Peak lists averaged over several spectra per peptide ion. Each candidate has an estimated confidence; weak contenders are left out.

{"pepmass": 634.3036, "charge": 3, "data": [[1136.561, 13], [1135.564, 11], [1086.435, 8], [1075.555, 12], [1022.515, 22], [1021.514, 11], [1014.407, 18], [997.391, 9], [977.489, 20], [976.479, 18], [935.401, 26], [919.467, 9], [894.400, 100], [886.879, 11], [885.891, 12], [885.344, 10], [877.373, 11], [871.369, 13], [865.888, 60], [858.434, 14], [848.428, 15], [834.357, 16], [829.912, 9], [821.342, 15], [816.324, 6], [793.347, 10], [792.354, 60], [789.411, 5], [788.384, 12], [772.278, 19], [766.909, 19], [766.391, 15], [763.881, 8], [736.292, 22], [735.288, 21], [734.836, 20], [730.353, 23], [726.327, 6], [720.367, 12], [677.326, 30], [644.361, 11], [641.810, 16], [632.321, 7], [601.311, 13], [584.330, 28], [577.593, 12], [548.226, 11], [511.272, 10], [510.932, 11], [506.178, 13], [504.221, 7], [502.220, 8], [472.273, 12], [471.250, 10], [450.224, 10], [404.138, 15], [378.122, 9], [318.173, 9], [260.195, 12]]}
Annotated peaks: y2 260.195, y4 472.273, y5 601.311, y6 730.353, y7 858.434, y8 1021.514, y8^2+ 511.272, y9 1135.564, y10^2+ 641.810, y11^2+ 677.326, y12^2+ 734.836, y13^2+ 792.354, y14^2+ 865.888, y14^3+ 577.593, y15^2+ 894.400, b3 318.173, b5 548.226, b14^2+ 821.342, y12-NH3^2+ 726.327, y15-NH3^2+ 885.891, FDD internal 378.122, y9 isotope 1136.561
Plausible peptides:
#1 LGFDDAFNYKEEPDLK, probability 0.99
Modified residues: none
Elemental formula: C87H125N19O29
Calculated monoisotopic mass: 1899.8891 Da
Matched intensity: 49%

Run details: Taxon: Zea mays. Fragmentation = CID.